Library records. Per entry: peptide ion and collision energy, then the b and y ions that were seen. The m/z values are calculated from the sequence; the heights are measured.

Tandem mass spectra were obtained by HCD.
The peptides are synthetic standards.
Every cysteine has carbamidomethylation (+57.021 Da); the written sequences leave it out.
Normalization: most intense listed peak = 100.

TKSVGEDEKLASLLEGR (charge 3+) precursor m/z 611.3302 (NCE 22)
801.920,100.0 = y15(2+)
230.150,26.0 = b2
558.325,21.0 = y10(2+)
708.870,19.0 = y13(2+)
579.804,17.0 = b11(2+)
674.383,15.0 = y6
745.420,15.0 = y7
544.285,13.0 = b10(2+)
758.404,13.0 = y14(2+)
717.341,12.0 = b7
474.267,11.0 = y4
679.862,10.0 = b13(2+)
623.320,9.0 = b12(2+)
232.140,8.0 = y2
680.359,8.0 = y12(2+)
800.925,8.0 = b15(2+)
858.504,6.0 = y8
361.183,5.0 = y3
416.250,5.0 = b4
587.351,4.0 = y5
602.314,4.0 = b6
615.838,4.0 = y11(2+)
736.404,4.0 = b14(2+)
317.182,3.0 = b3
487.743,3.0 = b9(2+)
974.479,3.0 = b9
429.756,2.0 = y8(2+)
493.803,2.0 = y9(2+)
846.384,2.0 = b8

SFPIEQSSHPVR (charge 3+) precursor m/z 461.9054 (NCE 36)
371.240,100.0 = y3
939.464,73.7 = y8
682.363,54.4 = y6
810.422,38.6 = y7
175.119,29.8 = y1
508.299,19.3 = y4
595.331,19.3 = y5
1052.548,17.5 = y9
470.236,12.3 = y8(2+)
235.108,10.5 = b2
526.778,10.5 = y9(2+)
254.653,8.8 = y4(2+)
575.304,7.0 = y10(2+)
186.124,3.5 = y3(2+)
274.187,3.5 = y2
341.685,3.5 = y6(2+)

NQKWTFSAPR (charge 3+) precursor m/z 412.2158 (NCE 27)
430.241,100.0 = y4
577.309,30.0 = y5
272.172,23.0 = y2
343.209,19.0 = y3
175.119,9.0 = y1
658.331,9.0 = b5
678.357,9.0 = y6
496.769,8.0 = y8(2+)
243.109,7.0 = b2
864.436,6.0 = y7
557.283,4.0 = b4
289.158,3.0 = y5(2+)
446.719,3.0 = b7(2+)
215.624,2.0 = y4(2+)
329.669,2.0 = b5(2+)
371.204,2.0 = b3
136.589,1.0 = y2(2+)
560.799,1.0 = y9(2+)

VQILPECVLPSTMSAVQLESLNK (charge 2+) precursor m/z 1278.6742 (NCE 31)
228.134,100.0 = b2
341.218,77.0 = b3
1504.768,34.0 = y14
454.302,10.0 = b4
831.457,9.0 = y7
461.272,8.0 = y4
939.497,7.0 = b8
1617.852,7.0 = y15
261.156,6.0 = y2
703.398,6.0 = y6
1088.595,5.0 = y10
590.314,4.0 = y5
930.525,4.0 = y8
374.240,3.0 = y3
1001.563,3.0 = y9
1219.635,3.0 = y11
840.428,2.0 = b7
1052.027,2.0 = y19(2+)
1407.715,2.0 = y13
1716.920,2.0 = y16
1320.683,1.0 = y12

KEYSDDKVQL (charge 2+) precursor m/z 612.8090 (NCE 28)
967.473,100.0 = y8
965.457,98.4 = b8
547.262,96.7 = b9(2+)
1096.516,73.8 = y9
260.160,64.0 = y2
738.294,47.6 = b6
866.389,42.6 = b7
804.410,39.4 = y7
602.351,29.5 = y5
623.267,29.5 = b5
421.208,26.2 = b3
258.145,19.7 = b2
487.324,14.8 = y4
717.378,14.8 = y6
483.232,13.1 = b8(2+)
359.229,11.5 = y3
508.240,8.2 = b4
132.102,4.9 = y1
1093.516,3.3 = b9
433.698,1.6 = b7(2+)
484.240,1.6 = y8(2+)

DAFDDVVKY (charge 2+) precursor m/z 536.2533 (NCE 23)
885.435,100.0 = y7
738.367,61.0 = y6
187.071,48.0 = b2
443.221,48.0 = y7(2+)
310.176,47.0 = y2
762.330,33.0 = b7
182.081,31.0 = y1
663.262,28.0 = b6
623.340,19.0 = y5
409.245,15.0 = y3
334.140,13.0 = b3
449.167,7.0 = b4
564.194,7.0 = b5
508.313,6.0 = y4
890.425,6.0 = b8
478.740,4.0 = y8(2+)
445.716,3.0 = b8(2+)
956.472,1.0 = y8

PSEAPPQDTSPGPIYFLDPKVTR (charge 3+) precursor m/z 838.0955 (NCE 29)
1064.557,100.0 = y19(2+)
600.383,98.8 = y5
385.172,52.4 = b4
751.922,39.0 = y13(2+)
300.695,31.7 = y5(2+)
1138.625,31.7 = y9
975.562,30.5 = y8
314.135,26.8 = b3
1016.031,26.8 = y18(2+)
715.410,25.6 = y6
828.494,24.4 = y7
185.092,18.3 = b2
482.225,15.9 = b5
569.816,15.9 = y9(2+)
1010.443,15.9 = b10
1502.837,12.2 = y13
488.285,11.0 = y8(2+)
674.885,11.0 = y11(2+)
903.475,11.0 = y16(2+)
1164.517,11.0 = b12
923.411,7.3 = b9
1100.076,7.3 = y20(2+)
1374.654,7.3 = b14
707.336,6.1 = b7
795.438,6.1 = y14(2+)
822.363,6.1 = b8
1405.784,6.1 = y12
375.235,4.9 = y3
845.962,4.9 = y15(2+)
1348.762,4.9 = y11
175.119,3.7 = y1
503.330,3.7 = y4
703.396,3.7 = y12(2+)
1251.710,3.7 = y10
276.167,2.4 = y2
358.208,2.4 = y6(2+)
414.751,2.4 = y7(2+)
967.505,2.4 = y17(2+)
1537.717,2.4 = b15
1589.869,2.4 = y14
1690.916,1.2 = y15

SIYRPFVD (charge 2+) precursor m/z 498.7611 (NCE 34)
796.399,100.0 = y6
764.409,36.0 = b6
520.288,13.0 = b4
201.123,12.0 = b2
134.045,10.0 = y1
633.336,9.0 = y5
477.234,7.0 = y4
233.113,5.0 = y2
863.477,5.0 = b7
309.174,2.0 = b5(2+)
432.242,2.0 = b7(2+)
617.341,2.0 = b5
260.648,1.0 = b4(2+)

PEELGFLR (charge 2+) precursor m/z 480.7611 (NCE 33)
863.462,100.0 = y7
734.420,97.0 = y6
605.377,48.0 = y5
227.103,42.0 = b2
492.293,42.0 = y4
356.145,26.0 = b3
175.119,20.0 = y1
288.203,4.0 = y2
435.271,4.0 = y3
469.229,2.0 = b4

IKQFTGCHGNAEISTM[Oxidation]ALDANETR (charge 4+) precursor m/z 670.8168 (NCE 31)
705.316,100.0 = y6
672.312,56.0 = b12(2+)
590.289,43.0 = y5
818.400,30.0 = y7
889.437,27.0 = y8
728.854,23.0 = b13(2+)
519.252,18.0 = y4
276.167,16.0 = y2
772.370,9.0 = b14(2+)
242.186,8.0 = b2
607.790,8.0 = b11(2+)
822.894,8.0 = b15(2+)
175.119,7.0 = y1
896.411,7.0 = b16(2+)
931.930,6.0 = b17(2+)
405.209,5.0 = y3
370.245,4.0 = b3
572.272,4.0 = b10(2+)
972.472,4.0 = b8
486.740,3.0 = b8(2+)
802.367,3.0 = b22(3+)
1036.473,3.0 = y9
409.704,2.0 = y7(2+)
448.544,2.0 = b12(3+)
486.238,2.0 = b13(3+)
515.250,2.0 = b9(2+)
518.740,2.0 = y9(2+)
659.317,2.0 = b18(3+)
721.338,2.0 = b20(3+)
835.413,2.0 = b7
923.423,2.0 = y17(2+)
1343.616,2.0 = b12
769.362,1.0 = y14(2+)
1456.700,1.0 = b13